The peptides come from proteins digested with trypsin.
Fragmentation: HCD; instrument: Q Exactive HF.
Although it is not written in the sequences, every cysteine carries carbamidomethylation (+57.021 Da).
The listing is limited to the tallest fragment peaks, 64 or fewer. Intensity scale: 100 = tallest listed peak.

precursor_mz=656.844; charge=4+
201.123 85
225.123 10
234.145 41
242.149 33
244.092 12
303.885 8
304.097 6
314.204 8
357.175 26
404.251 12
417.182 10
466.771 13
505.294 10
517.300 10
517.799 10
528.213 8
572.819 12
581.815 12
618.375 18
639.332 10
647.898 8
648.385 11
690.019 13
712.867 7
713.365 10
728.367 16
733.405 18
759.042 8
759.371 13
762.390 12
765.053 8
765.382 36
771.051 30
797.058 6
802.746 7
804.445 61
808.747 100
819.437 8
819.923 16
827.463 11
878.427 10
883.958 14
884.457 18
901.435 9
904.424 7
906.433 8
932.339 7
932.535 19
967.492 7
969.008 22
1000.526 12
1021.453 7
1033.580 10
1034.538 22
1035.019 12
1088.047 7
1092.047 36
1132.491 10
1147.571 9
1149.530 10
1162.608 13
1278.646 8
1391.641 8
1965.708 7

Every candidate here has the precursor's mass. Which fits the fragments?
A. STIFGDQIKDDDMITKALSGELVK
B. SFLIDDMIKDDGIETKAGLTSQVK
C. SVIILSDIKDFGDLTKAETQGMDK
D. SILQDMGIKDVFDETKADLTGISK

It's D: SILQDMGIKDVFDETKADLTGISK. For the b and y ions, the match counts are 0 for A, 0 for B, 0 for C and 25 for D.

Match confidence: confident
Assignments:
| m/z | ion |
|---|---|
| 201.123 | b2 |
| 234.145 | y2 |
| 242.149 | internal LQ |
| 244.092 | internal QD |
| 304.097 | internal DMG |
| 314.204 | b3 |
| 357.175 | internal LQD |
| 404.251 | y4 |
| 417.182 | internal DMGI |
| 466.771 | y9(2+) |
| 505.294 | y5 |
| 517.300 | y10(2+) |
| 517.799 | y10(2+) M+1 |
| 572.819 | y11-H2O(2+) |
| 581.815 | y11(2+) |
| 618.375 | y6 |
| 639.332 | y12(2+) |
| 690.019 | y19(3+) |
| 712.867 | y13(2+) |
| 713.365 | y13(2+) M+1 |
| 728.367 | y20(3+) |
| 733.405 | y7 |
| 762.390 | y14(2+) |
| 771.051 | y21(3+) |
| 804.445 | y8 |
| 808.747 | y22(3+) |
| 819.923 | y15(2+) |
| 883.958 | y16(2+) |
| 884.457 | y16(2+) M+1 |
| 932.535 | y9 |
| 969.008 | y18(2+) |
| 1033.580 | y10 |
| 1034.538 | y19(2+) |
| 1092.047 | y20(2+) |
| 1147.571 | y21-NH3(2+) |